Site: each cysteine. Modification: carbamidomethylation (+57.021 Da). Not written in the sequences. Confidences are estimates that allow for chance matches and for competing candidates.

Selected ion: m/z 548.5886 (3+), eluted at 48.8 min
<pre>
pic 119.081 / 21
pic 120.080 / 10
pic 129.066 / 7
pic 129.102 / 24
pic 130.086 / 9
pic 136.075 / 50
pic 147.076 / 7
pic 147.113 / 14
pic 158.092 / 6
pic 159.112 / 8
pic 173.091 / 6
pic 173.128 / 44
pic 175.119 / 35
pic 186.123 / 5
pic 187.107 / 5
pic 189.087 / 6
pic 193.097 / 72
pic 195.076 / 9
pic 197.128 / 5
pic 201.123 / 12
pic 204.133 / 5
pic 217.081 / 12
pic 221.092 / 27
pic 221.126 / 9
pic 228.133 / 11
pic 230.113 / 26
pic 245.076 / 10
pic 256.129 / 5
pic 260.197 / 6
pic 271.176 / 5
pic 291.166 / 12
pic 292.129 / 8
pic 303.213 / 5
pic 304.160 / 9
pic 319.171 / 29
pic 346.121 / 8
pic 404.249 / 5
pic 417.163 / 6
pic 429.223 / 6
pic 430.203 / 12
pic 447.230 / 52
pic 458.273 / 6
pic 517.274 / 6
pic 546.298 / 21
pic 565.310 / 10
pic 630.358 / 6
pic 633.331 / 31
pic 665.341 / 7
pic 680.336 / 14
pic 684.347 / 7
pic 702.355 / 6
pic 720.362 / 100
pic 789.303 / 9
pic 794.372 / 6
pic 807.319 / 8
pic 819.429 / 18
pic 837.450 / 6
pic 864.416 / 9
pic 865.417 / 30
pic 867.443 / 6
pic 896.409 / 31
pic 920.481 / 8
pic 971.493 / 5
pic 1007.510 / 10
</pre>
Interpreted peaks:
| m/z | ion |
|---|---|
| 136.075 | immonium Y |
| 158.092 | y1-NH3 |
| 159.112 | int. VS-CO |
| 173.091 | int. AT |
| 173.128 | int. TV-CO |
| 175.119 | y1 |
| 187.107 | int. VS |
| 189.087 | int. ST |
| 193.097 | a2 |
| 201.123 | int. TV |
| 217.081 | int. TD |
| 221.092 | b2 |
| 228.133 | int. VQ |
| 245.076 | int. DE |
| 292.129 | b3 |
| 319.171 | y3 |
| 346.121 | int. TDE |
| 417.163 | int. ATDE |
| 429.223 | y4-H2O |
| 430.203 | y4-NH3 |
| 447.230 | y4 |
| 546.298 | y5 |
| 633.331 | y6 |
| 702.355 | y7-H2O |
| 720.362 | y7 |
| 807.319 | b8-H2O |
| 819.429 | y8 |
| 920.481 | y9 |
| 1007.510 | y10 |
Ranking:
1) GYATDESTVSSVQGSR (confidence 99%)
PTMs: none
Molecular formula: C66H106N20O29
Calculated monoisotopic mass: 1642.7435 Da
Error: +0.3 ppm
Matched intensity: 64%
Bonds covered: 11 of 15
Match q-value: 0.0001

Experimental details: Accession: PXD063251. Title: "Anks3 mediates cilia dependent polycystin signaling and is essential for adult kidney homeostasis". Sample origin: Mus musculus. Sample details: strain: Pkd1 flox/flox; Pax8rtTA; TetOCre; material: primary kidney cell culture; extract: anti-Anks3 immunoprecipitate, 75 kDa gel band. Proteolysis: trypsin. Instrument of acquisition: Q Exactive Plus.